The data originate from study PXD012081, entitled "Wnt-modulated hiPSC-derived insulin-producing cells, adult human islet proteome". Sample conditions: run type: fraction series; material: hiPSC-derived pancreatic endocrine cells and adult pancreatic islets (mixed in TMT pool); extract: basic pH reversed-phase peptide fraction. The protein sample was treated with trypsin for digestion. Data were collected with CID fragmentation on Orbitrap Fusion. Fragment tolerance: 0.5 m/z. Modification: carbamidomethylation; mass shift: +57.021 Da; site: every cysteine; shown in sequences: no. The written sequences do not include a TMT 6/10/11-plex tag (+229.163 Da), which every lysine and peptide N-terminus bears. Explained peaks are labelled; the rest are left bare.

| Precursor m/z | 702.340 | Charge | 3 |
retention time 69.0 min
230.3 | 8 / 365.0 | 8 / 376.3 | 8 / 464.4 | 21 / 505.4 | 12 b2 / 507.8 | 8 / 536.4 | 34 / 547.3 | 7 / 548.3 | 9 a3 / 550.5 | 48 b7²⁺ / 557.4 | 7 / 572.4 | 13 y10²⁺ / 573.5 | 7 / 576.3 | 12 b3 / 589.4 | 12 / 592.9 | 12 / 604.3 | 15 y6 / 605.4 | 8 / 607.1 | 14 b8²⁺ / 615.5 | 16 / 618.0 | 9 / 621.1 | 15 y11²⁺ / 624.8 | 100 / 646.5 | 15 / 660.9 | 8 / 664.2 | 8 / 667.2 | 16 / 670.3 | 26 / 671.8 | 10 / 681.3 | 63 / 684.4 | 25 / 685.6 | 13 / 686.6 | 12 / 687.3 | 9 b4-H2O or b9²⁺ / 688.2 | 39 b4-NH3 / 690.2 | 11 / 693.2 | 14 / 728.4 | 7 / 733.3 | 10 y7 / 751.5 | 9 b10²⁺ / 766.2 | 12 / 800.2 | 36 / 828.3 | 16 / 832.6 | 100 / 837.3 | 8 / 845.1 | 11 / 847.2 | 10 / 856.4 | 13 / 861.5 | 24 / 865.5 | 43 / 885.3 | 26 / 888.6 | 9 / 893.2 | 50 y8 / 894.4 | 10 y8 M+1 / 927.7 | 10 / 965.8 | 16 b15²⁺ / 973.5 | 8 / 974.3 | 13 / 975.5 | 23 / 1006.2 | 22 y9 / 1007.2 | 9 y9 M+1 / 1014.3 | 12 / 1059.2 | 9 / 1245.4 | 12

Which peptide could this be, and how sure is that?
FQAECPHLCETSLAGR
Assignment confidence: confident
Lower-ranked matches: n/a

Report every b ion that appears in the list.
b2, b3, b7, b8, b10 and b15.

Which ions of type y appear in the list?
y6, y7, y8, y9, y10 and y11.

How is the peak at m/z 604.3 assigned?
m/z 604.3 is due to y6, that is, the last 6 residues (TSLAGR), charge 1+.

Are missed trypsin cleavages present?
The peptide contains none.